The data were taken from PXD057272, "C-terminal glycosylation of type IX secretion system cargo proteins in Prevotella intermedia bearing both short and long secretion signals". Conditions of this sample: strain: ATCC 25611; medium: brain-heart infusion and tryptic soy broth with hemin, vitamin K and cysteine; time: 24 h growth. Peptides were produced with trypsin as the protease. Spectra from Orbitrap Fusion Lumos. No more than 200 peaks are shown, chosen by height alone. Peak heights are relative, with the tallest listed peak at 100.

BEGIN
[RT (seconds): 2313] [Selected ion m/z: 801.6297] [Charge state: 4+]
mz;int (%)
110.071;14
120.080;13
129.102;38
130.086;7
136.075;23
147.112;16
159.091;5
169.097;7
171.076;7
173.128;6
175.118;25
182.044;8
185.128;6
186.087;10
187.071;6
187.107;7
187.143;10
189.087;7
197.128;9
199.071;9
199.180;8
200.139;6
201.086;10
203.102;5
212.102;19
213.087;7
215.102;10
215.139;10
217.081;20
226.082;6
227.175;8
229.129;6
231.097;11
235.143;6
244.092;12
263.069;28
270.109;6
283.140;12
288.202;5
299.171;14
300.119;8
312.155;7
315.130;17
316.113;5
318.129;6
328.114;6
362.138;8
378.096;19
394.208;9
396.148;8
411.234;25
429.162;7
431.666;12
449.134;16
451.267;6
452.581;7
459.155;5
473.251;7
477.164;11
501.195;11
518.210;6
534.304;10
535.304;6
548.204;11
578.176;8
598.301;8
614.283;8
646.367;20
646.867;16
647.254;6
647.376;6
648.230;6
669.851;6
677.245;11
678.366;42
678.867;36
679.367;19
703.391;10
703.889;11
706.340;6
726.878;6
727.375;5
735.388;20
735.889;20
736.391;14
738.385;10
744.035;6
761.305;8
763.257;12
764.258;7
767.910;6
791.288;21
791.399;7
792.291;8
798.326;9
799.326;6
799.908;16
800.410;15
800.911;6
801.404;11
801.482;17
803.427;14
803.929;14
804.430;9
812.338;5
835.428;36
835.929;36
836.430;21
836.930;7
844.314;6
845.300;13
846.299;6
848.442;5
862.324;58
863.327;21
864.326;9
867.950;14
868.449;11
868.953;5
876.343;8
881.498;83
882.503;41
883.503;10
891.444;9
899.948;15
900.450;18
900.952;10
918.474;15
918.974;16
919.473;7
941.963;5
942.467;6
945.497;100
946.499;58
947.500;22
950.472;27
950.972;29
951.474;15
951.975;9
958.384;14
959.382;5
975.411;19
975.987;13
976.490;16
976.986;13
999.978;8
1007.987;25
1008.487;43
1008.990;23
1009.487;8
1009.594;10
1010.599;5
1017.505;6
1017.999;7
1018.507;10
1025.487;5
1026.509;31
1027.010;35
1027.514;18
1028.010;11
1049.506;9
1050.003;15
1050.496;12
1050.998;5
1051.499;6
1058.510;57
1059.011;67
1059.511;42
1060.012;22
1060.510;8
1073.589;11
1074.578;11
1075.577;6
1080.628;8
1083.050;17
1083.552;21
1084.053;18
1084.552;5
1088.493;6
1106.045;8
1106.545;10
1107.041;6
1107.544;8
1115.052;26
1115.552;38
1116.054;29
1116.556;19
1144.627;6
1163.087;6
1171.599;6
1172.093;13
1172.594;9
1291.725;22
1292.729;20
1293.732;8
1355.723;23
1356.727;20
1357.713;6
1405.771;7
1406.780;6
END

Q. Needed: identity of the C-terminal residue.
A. Arginine [R].

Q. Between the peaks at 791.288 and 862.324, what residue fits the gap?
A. Gap 71.036: alanine (A), residue mass 71.037.

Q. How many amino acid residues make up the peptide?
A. A total of 28 residues.

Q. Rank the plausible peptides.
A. VDM[+15.9949]DAENALLTDTEAENPNAKPHIM[+15.9949]YLR (near certain)

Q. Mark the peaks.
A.
* 110.07 = imm. H
* 136.08 = imm. Y
* 175.12 = y1
* 185.13 = AL internal
* 186.09 = NA internal
* 187.07 = DA internal
* 187.11 = a2
* 187.14 = LT-CO internal
* 189.09 = TD-CO internal
* 197.13 = LT-H2O internal
* 199.07 = TD-H2O internal
* 199.18 = LL-CO internal
* 200.14 = AK internal
* 201.09 = AE internal
* 203.10 = TE-CO internal
* 212.10 = NP internal
* 213.09 = TE-H2O internal
* 215.10 = b2
* 215.14 = LT internal
* 217.08 = TD internal
* 226.08 = EN-H2O internal
* 227.18 = LL internal
* 231.10 = TE internal
* 244.09 = EN internal
* 263.07 = DM[+15.9949] internal
* 283.14 = PNA internal
* 288.20 = y2
* 299.17 = NAL internal
* 300.12 = TDT-H2O internal
* 315.13 = AEN internal
* 316.11 = DAE internal
* 318.13 = TDT internal
* 362.14 = b3
* 378.10 = DM[+15.9949]D internal
* 411.23 = PNAK internal
* 449.13 = DM[+15.9949]DA internal
* 451.27 = y3
* 452.58 = y11³⁺
* 459.16 = b4-H2O
* 473.25 = y7²⁺
* 477.16 = b4
* 534.30 = y4-CH4SO
* 535.30 = y4-CH4SO 13C
* 548.20 = b5
* 598.30 = y4
* 646.37 = y11-CH4SO²⁺
* 646.87 = y11-CH4SO²⁺ 13C
* 669.85 = y11-NH3²⁺
* 677.25 = b6
* 678.37 = y11²⁺
* 678.87 = y11²⁺ 13C
* 679.37 = y11²⁺ 13C2
* 703.39 = y12-CH4SO²⁺
* 703.89 = y12-CH4SO²⁺ 13C
* 726.88 = y12-NH3²⁺
* 727.38 = y12-NH3²⁺ 13C
* 735.39 = y12²⁺
* 735.89 = y12²⁺ 13C
* 736.39 = y12²⁺ 13C2
* 767.91 = y13-CH4SO²⁺
* 791.29 = b7
* 791.40 = y13-NH3²⁺
* 792.29 = b7 13C
* 798.33 = b8-CH4SO
* 799.33 = b8-CH4SO 13C
* 799.91 = y13²⁺
* 800.41 = y13²⁺ 13C
* 800.91 = y13²⁺ 13C2
* 803.43 = y14-CH4SO²⁺
* 803.93 = y14-CH4SO²⁺ 13C
* 804.43 = y14-CH4SO²⁺ 13C2
* 835.43 = y14²⁺
* 835.93 = y14²⁺ 13C
* 836.43 = y14²⁺ 13C2
* 836.93 = y14²⁺ 13C3
* 844.31 = b8-H2O
* 845.30 = b8-NH3
* 846.30 = b8-NH3 13C
* 848.44 = y6
* 862.32 = b8
* 863.33 = b8 13C
* 864.33 = b8 13C2
* 867.95 = y15-CH4SO²⁺
* 868.45 = y15-CH4SO²⁺ 13C
* 868.95 = y15-CH4SO²⁺ 13C2
* 881.50 = y7-CH4SO
* 882.50 = y7-CH4SO 13C
* 883.50 = y7-CH4SO 13C2
* 891.44 = y15-NH3²⁺
* 899.95 = y15²⁺
* 900.45 = y15²⁺ 13C
* 900.95 = y15²⁺ 13C2
* 918.47 = y16-CH4SO²⁺
* 918.97 = y16-CH4SO²⁺ 13C
* 919.47 = y16-CH4SO²⁺ 13C2
* 941.96 = y16-NH3²⁺
* 942.47 = y16-NH3²⁺ 13C
* 945.50 = y7
* 946.50 = y7 13C
* 947.50 = y7 13C2
* 950.47 = y16²⁺
* 950.97 = y16²⁺ 13C
* 951.47 = y16²⁺ 13C2
* 951.98 = y16²⁺ 13C3
* 958.38 = b9-NH3
* 959.38 = b9-NH3 13C
* 975.41 = b9
* 975.99 = y17-CH4SO²⁺
* 976.49 = y17-CH4SO²⁺ 13C
* 976.99 = y17-CH4SO²⁺ 13C2
* 1007.99 = y17²⁺
* 1008.49 = y17²⁺ 13C
* 1008.99 = y17²⁺ 13C2
* 1009.49 = y17²⁺ 13C3
* 1009.59 = y8-CH4SO
* 1010.60 = y8-CH4SO 13C
* 1026.51 = y18-CH4SO²⁺
* 1027.01 = y18-CH4SO²⁺ 13C
* 1027.51 = y18-CH4SO²⁺ 13C2
* 1028.01 = y18-CH4SO²⁺ 13C3
* 1049.51 = y18-H2O²⁺
* 1050.00 = y18-NH3²⁺
* 1050.50 = y18-NH3²⁺ 13C
* 1051.00 = y18-NH3²⁺ 13C2
* 1051.50 = y18-NH3²⁺ 13C3
* 1058.51 = y18²⁺
* 1059.01 = y18²⁺ 13C
* 1059.51 = y18²⁺ 13C2
* 1060.01 = y18²⁺ 13C3
* 1073.59 = y8
* 1080.63 = y9-CH4SO
* 1083.05 = y19-CH4SO²⁺
* 1083.55 = y19-CH4SO²⁺ 13C
* 1084.05 = y19-CH4SO²⁺ 13C2
* 1084.55 = y19-CH4SO²⁺ 13C3
* 1088.49 = b10
* 1106.05 = y19-H2O²⁺
* 1106.55 = y19-H2O²⁺ 13C
* 1107.04 = y19-H2O²⁺ 13C2
* 1107.54 = y19-H2O²⁺ 13C3
* 1115.05 = y19²⁺
* 1115.55 = y19²⁺ 13C
* 1116.05 = y19²⁺ 13C2
* 1116.56 = y19²⁺ 13C3
* 1144.63 = y9
* 1163.09 = y20-NH3²⁺
* 1171.60 = y20²⁺
* 1172.09 = y20²⁺ 13C
* 1172.59 = y20²⁺ 13C2
* 1291.73 = y11-CH4SO
* 1292.73 = y11-CH4SO 13C
* 1293.73 = y11-CH4SO 13C2
* 1355.72 = y11
* 1356.73 = y11 13C
* 1405.77 = y12-CH4SO
* 1406.78 = y12-CH4SO 13C